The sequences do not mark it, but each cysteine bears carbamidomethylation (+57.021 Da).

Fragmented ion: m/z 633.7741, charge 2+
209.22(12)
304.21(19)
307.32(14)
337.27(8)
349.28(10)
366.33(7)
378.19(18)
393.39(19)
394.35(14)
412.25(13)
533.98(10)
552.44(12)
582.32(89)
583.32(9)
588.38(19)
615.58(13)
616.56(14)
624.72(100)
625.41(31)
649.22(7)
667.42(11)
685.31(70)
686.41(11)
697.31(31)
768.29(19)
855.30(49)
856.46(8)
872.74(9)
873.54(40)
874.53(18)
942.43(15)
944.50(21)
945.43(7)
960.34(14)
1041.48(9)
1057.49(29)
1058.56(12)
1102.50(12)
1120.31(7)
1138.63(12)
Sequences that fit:
1. KN(-nh3)GESADGFACK | 0.75
2. anything else | 0.25
What each peak is: 209.22 -> b2-17, 307.32 -> y2, 349.28 -> y6^2, 378.19 -> y3, 412.25 -> b4, 582.32 -> y5, 583.32 -> y5 13C, 624.72 -> p-18^2, 667.42 -> b7-18, 685.31 -> b7, 686.41 -> b7 13C, 697.31 -> y6, 768.29 -> y7, 855.30 -> y8, 856.46 -> y8 13C, 942.43 -> b10-18, 960.34 -> b10, 1041.48 -> y10, 1102.50 -> b11-18, 1138.63 -> y11

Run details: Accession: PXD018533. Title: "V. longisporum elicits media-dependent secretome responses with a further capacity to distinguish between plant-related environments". Sample organism: Verticillium longisporum. Sample conditions: strain: Vl43; material: culture supernatant (exoproteome); medium: simulated xylem medium; time: 4 days in test medium after 4 days pre-culture. The proteins had been digested by trypsin. The spectra come from LTQ Orbitrap Velos, and fragmentation was by CID. Low-resolution MS/MS; allow 0.5 m/z on fragment masses.